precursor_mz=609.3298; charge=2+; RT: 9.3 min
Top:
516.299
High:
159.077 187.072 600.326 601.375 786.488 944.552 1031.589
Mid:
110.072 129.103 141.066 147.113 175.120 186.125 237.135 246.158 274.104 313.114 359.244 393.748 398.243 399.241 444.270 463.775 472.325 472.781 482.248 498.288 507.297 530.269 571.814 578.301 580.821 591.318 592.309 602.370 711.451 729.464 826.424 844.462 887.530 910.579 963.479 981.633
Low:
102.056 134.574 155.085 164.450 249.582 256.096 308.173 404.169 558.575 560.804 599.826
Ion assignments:
| m/z | ion |
|---|---|
| 175.12 | y1 +R |
| 246.16 | y2 +A |
| 359.24 | y3 +L |
| 472.33 | y4 +L |
| 601.38 | y5 +E |
| 729.46 | y6 +K |
| 786.49 | y7 +G |
| 393.75 | y7 2+ |
| 887.53 | y8 +T |
| 444.27 | y8 2+ |
| 944.55 | y9 +G |
| 472.78 | y9 2+ |
| 1031.59 | y10 +S |
| 516.30 | y10 2+ |
| 580.82 | y11 2+ +E |
| 187.07 | b2 +GE |
| 274.10 | b3 +S |
| 711.45 | y6-H2O |
| 463.78 | y9-H2O 2+ |
| 507.30 | y10-H2O 2+ |
| 571.81 | y11-H2O 2+ |
| 256.10 | b3-H2O |
| 313.11 | b4-H2O |
| 159.08 | a2 |
| 600.33 | precursor-H2O 2+ |
| 186.13 | GK internal |
| 102.06 | immonium E |
Interpretation: GESGTGKELLAR (highly likely)
PTMs: none | Cleavages seen: 11 of 11 | Stretches of unproven order: none

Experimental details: The biological source of the sample is Acididesulfobacillus acetoxydans. Protease used: trypsin. Recorded with HCD fragmentation (instrument: Orbitrap Exploris 480).